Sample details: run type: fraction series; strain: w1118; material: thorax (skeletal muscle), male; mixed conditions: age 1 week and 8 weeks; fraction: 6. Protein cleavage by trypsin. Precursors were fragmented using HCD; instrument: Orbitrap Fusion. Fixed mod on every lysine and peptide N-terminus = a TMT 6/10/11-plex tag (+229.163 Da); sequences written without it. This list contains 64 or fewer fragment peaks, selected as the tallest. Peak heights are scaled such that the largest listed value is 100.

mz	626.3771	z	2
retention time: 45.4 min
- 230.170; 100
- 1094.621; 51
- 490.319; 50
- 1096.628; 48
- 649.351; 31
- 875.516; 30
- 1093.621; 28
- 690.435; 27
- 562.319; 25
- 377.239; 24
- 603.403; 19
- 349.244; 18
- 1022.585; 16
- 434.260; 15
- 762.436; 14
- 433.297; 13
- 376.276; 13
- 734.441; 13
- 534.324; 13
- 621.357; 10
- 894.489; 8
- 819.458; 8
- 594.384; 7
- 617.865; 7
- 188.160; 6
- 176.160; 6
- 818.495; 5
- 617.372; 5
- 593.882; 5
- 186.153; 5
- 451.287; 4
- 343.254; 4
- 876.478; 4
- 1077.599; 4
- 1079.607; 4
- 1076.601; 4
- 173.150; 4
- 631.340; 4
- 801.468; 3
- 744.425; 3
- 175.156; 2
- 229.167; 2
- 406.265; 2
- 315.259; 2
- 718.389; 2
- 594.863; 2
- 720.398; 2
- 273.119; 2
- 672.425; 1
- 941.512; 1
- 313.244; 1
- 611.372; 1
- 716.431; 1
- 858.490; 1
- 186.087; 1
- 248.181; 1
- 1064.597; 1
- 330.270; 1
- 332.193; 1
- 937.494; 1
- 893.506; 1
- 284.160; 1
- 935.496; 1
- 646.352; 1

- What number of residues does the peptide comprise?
  The peptide has 8 residues.

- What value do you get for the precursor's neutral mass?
  1250.740 Da, obtained as 2 × (m/z − 1.00728).

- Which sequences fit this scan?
  FGQSIGGK
Reliability: almost certain

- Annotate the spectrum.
  - 376.28: y1
- 433.30: y2
- 490.32: y3
- 603.40: y4
- 690.44: y5
- 818.50: y6
- 875.52: y7
- 377.24: b1
- 434.26: b2
- 562.32: b3
- 649.35: b4
- 762.44: b5
- 819.46: b6
- 876.48: b7
- 672.43: y5-H2O
- 801.47: y6-NH3
- 858.49: y7-NH3
- 631.34: b4-H2O
- 744.43: b5-H2O
- 349.24: a1
- 406.27: a2
- 534.32: a3
- 621.36: a4
- 734.44: a5
- 617.37: parent-H2O^2
- 617.87: parent-NH3^2
- 186.09: int(GQ)
- 273.12: int(GQS)
- 230.17: intact tag